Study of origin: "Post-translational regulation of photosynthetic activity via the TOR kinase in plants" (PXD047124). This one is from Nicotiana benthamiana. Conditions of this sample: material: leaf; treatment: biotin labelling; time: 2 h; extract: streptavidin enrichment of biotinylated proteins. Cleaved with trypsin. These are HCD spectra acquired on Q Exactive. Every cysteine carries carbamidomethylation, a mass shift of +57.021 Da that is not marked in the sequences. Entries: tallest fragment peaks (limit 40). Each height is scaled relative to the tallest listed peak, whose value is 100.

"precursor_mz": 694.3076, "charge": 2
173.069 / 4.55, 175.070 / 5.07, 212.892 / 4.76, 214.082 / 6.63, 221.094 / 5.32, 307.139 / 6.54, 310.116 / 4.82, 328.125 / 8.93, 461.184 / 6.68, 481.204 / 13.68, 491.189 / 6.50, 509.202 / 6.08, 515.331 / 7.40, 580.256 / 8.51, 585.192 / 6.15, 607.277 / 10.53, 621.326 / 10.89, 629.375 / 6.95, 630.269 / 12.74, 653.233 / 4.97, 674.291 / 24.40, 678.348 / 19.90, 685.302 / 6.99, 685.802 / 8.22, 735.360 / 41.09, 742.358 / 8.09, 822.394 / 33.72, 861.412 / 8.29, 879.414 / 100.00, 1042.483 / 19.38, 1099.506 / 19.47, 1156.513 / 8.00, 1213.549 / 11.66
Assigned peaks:
y7	621.326
y8	678.348
y9	735.360
y10	822.394
y11	879.414
y12	1042.483
y13	1099.506
y14	1156.513
y15	1213.549
y15++	607.277
b2	175.070
b6	509.202
y11-H2O	861.412
b3-H2O	214.082
b5-H2O	328.125
b6-H2O	491.189
a6	481.204
precursor-H2O++	685.302
precursor-NH3++	685.802
int(GY)	221.094
Possible peptides:
1. SSGGGYGSGGGGSSSVK - 99%
Modifications: none
Calculated mass: 1386.6012 Da
Error: -0.4 ppm
Cleavages seen: 9 of 16
Neutral mass: 1386.601 Da